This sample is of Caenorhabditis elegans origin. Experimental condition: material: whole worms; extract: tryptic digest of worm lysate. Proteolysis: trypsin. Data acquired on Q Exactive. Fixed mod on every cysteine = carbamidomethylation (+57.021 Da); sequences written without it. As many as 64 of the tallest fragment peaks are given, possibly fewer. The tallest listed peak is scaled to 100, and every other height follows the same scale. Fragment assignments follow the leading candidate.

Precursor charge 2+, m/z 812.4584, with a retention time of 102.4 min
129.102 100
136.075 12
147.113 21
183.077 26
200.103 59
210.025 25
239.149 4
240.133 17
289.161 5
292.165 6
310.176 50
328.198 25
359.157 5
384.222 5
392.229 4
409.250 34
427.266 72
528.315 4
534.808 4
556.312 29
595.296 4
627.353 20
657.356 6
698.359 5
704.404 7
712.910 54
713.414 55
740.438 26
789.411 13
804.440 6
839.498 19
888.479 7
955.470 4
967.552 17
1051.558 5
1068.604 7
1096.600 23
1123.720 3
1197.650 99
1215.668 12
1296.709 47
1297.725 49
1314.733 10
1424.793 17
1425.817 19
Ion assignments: [(147.113, "y1 +K"), (310.176, "y2 +Y"), (409.250, "y3 +V"), (556.312, "y4 +F"), (627.353, "y5 +A"), (740.438, "y6 +L"), (839.498, "y7 +V"), (967.552, "y8 +Q"), (1096.600, "y9 +E"), (1197.650, "y10 +T"), (1296.709, "y11 +V"), (1424.793, "y12 +K"), (712.910, "y12^2"), (200.103, "b2 +AQ"), (328.198, "b3 +K"), (427.266, "b4 +V"), (528.315, "b5 +T"), (657.356, "b6 +E"), (1068.604, "b10"), (534.808, "b10^2"), (1215.668, "b11 +F"), (1314.733, "b12 +V"), (129.102, "y1-H2O"), (292.165, "y2-H2O"), (704.404, "y12-NH3^2"), (183.077, "b2-NH3"), (1297.725, "b12-NH3"), (359.157, "internal TEQ"), (136.075, "imm. Y"), (713.414, "y12^2+i")]
First choice: AQKVTEQVLAFVYK
Probability: 99%
PTMs: none
Chemical formula: C76H122N18O21
Monoisotopic mass: 1622.9032 Da
Mass error: -0.6 ppm
Share of listed intensity explained: 88%
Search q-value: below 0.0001
Organism: Caenorhabditis elegans